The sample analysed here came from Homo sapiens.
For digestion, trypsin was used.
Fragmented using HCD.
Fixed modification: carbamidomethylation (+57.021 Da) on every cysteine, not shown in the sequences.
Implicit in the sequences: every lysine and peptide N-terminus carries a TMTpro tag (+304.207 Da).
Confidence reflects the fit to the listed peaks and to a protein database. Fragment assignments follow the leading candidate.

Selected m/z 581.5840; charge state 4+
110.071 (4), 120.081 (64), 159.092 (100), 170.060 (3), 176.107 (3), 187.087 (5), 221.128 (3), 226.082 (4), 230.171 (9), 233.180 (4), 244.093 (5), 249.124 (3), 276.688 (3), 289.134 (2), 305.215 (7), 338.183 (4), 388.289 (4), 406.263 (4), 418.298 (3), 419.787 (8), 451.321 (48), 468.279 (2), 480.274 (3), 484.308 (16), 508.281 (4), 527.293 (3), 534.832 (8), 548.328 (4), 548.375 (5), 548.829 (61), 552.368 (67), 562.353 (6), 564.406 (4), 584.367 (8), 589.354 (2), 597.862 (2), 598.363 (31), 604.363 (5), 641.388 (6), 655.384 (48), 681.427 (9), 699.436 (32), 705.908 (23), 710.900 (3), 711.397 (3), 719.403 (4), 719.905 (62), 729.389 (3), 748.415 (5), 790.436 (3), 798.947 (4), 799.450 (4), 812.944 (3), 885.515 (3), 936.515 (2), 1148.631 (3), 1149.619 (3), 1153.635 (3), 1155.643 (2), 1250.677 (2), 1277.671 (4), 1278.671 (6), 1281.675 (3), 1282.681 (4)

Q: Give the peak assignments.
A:
ion	m/z
F immonium	120.08
W immonium	159.09
internal-FT-CO	221.13
internal-NE-H2O	226.08
internal-NE	244.09
internal-FT	249.12
y2^2	276.69
intact tag	305.22
b1	406.26
b2^2	419.79
y1	451.32
b3^2	484.31
b4^2	548.83
y2	552.37
internal-KE	562.35
b5-H2O^2	589.35
b5^2	598.36
b6^2	655.38
y3-H2O	681.43
y3	699.44
b7-H2O^2	710.90
b7-NH3^2	711.40
b7^2	719.91
b8^2	812.94
y4	885.52

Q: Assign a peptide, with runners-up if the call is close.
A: TKEEVNEWFTK
Probability correct: 99%

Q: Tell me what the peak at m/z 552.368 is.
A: m/z 552.368 represents y2, namely the last 2 residues (TK), charge 1+.

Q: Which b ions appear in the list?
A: b1, b2, b3, b4, b5, b6, b7 and b8.